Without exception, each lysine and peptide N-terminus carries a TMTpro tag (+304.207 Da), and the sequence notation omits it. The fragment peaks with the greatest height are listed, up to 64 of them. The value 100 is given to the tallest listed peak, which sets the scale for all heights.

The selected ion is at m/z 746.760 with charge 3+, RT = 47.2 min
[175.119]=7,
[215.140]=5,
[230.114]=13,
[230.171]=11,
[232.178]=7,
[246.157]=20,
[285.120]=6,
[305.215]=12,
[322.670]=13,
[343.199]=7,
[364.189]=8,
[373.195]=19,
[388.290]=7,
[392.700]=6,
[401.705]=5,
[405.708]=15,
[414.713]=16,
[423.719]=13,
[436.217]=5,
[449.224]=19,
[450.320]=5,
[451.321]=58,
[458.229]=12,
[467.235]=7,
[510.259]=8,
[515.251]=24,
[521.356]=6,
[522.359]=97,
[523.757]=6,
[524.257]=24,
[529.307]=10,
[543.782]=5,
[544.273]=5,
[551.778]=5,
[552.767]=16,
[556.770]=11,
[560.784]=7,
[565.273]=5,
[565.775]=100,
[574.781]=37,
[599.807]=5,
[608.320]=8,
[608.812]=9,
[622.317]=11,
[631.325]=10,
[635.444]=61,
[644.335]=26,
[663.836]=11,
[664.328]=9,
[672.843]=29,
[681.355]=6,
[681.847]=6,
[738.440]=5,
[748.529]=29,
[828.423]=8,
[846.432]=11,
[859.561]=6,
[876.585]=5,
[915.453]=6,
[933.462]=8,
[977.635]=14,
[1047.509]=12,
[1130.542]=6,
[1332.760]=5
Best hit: SHDTTSNTLTQLLAK (firm)
Chemical formula: C84[13C]14H166N22[15N]4O32 | Bond coverage: 13 of 14 | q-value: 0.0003 | Protein: Caveolae-associated protein 3 (Cavin3, Q91VJ2) | Residues: 70-84 | Species: Mus musculus | Precursor neutral mass: 2237.258 Da | Order not fixed by the main ion series: S1-H2
Identified fragments: 215.140 internal-TL, 230.114 internal-TQ, 305.215 tag ion, 322.670 b(3)^2+, 343.199 internal-LTQ, 364.189 b(4)-H2O^2+, 373.195 b(4)^2+, 414.713 b(5)-H2O^2+, 423.719 b(5)^2+, 451.321 y(1), 458.229 b(6)-H2O^2+, 467.235 b(6)^2+, 515.251 b(7)-H2O^2+, 522.359 y(2), 524.257 b(7)^2+, 529.307 b(2), 565.775 b(8)-H2O^2+, 574.781 b(8)^2+, 622.317 b(9)-H2O^2+, 631.325 b(9)^2+, 635.444 y(3), 644.335 b(3), 672.843 b(10)-H2O^2+, 681.847 b(10)^2+, 738.440 y(11)-H2O^2+, 748.529 y(4), 828.423 b(5)-H2O, 846.432 b(5), 859.561 y(5)-NH3, 876.585 y(5), 915.453 b(6)-H2O, 933.462 b(6), 977.635 y(6), 1047.509 b(7), 1130.542 b(8)-H2O

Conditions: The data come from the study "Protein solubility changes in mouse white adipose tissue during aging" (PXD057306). The sample was sourced from Mus musculus. Recorded for this sample: run type: fraction series; material: white adipose tissue; fraction: basic pH reverse phase fraction 40. Protease for the digest: trypsin. These are HCD spectra acquired on Q Exactive HF.